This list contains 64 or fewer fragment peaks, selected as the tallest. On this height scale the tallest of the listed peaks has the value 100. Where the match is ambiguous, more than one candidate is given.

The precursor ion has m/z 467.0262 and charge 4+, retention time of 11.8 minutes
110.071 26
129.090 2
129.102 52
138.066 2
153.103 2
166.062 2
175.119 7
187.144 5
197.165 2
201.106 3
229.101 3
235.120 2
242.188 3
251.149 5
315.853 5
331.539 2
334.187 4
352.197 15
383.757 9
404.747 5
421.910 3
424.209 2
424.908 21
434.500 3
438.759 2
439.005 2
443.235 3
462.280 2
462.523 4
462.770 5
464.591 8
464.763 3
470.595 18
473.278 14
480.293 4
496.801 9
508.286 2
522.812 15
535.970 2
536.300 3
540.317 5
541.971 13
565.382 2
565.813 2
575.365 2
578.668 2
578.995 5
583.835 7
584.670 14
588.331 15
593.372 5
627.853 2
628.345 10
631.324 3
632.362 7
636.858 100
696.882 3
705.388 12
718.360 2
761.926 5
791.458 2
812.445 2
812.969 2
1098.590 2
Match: LKTLHPMVHGGLLHRR
Conf.: 0.99
Modifications: none
Bonds covered: 10 of 15
Observed mass: 1864.076 Da
Residues the ladder does not order: G10-R15
Fragment ions:
110.071 26 imm H
129.090 2 none
129.102 52 none
138.066 2 none
153.103 2 none
166.062 2 none
175.119 7 y1
187.144 5 none
197.165 2 none
201.106 3 int PM-CO
229.101 3 int PM
235.120 2 int HP
242.188 3 b2
251.149 5 int LH
315.853 5 y8+++
331.539 2 none
334.187 4 int TLH-H2O
352.197 15 int TLH
383.757 9 none
404.747 5 y7++
421.910 3 none
424.209 2 none
424.908 21 y11+++
434.500 3 none
438.759 2 none
439.005 2 none
443.235 3 none
462.280 2 none
462.523 4 precursor-H2O++++
462.770 5 precursor-NH3++++
464.591 8 none
464.763 3 y8-NH3++
470.595 18 y12+++
473.278 14 y8++
480.293 4 int KTLH
496.801 9 none
508.286 2 y13+++
522.812 15 y9++
535.970 2 none
536.300 3 none
540.317 5 none
541.971 13 y14+++
565.382 2 a5
565.813 2 none
575.365 2 b5-H2O
578.668 2 none
578.995 5 none
583.835 7 none
584.670 14 y15+++
588.331 15 y10++
593.372 5 b5
627.853 2 none
628.345 10 y11-NH3++
631.324 3 none
632.362 7 none
636.858 100 y11++
696.882 3 y12-NH3++
705.388 12 y12++
718.360 2 none
761.926 5 y13++
791.458 2 y7-NH3
812.445 2 y14++
812.969 2 none
1098.590 2 none

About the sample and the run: The sample was obtained from Akkermansia muciniphila ATCC BAA-835. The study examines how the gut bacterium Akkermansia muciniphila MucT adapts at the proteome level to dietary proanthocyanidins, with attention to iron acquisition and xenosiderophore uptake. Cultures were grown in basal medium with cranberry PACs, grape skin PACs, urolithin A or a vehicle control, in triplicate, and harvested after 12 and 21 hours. Sample conditions: strain: MucT (ATCC BAA-835); material: cells; medium: basal medium; treatment: vehicle control; time: 21 h. Digestion of the proteins employed trypsin. MS instrument: Orbitrap Exploris 480 | fragmentation: HCD.